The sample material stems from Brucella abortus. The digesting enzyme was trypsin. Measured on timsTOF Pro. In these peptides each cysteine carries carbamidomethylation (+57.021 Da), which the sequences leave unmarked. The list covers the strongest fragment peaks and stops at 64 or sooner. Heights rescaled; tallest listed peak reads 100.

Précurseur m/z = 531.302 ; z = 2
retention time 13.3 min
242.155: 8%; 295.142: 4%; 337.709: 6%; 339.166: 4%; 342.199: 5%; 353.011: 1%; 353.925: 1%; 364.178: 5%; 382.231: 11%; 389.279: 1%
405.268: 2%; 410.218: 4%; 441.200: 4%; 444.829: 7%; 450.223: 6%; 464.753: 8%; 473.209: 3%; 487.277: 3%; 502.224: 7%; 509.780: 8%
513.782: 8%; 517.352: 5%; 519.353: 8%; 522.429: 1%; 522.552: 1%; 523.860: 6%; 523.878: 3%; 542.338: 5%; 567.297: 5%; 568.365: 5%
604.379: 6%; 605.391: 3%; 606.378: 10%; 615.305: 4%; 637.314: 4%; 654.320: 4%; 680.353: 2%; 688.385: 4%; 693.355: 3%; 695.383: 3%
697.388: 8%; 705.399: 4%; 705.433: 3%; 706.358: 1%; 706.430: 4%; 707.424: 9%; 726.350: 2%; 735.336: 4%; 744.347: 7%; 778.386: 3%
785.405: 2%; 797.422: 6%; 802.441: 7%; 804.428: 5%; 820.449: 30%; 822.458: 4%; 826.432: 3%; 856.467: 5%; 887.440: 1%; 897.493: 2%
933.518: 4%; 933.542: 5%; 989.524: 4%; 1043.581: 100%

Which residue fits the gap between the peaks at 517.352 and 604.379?
Difference 87.027, in line with serine (S) (residue mass 87.032).

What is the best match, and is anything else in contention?
QIDTSLRTK - near certain

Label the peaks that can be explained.
| m/z | ion |
|---|---|
| 820.449 | y7 |
| 242.155 | b2 |
| 802.441 | y7-H2O |
| 797.422 | b7-NH3 |
| 604.379 | y5 |
| 517.352 | y4 |
| 933.542 | y8 |
| 339.166 | b3-H2O |
| 441.200 | b4-NH3 |
| 688.385 | y6-NH3 |
| 705.433 | y6 |
| 897.493 | b8-H2O |

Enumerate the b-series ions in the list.
b2.

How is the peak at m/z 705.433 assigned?
Peak m/z 705.433 -> y6: the last 6 residues (TSLRTK), charge 1+.

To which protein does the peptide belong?
ATP synthase subunit delta (atpH, Q57B85), residues 166 to 174.

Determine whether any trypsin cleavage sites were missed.
1 in total, after R7.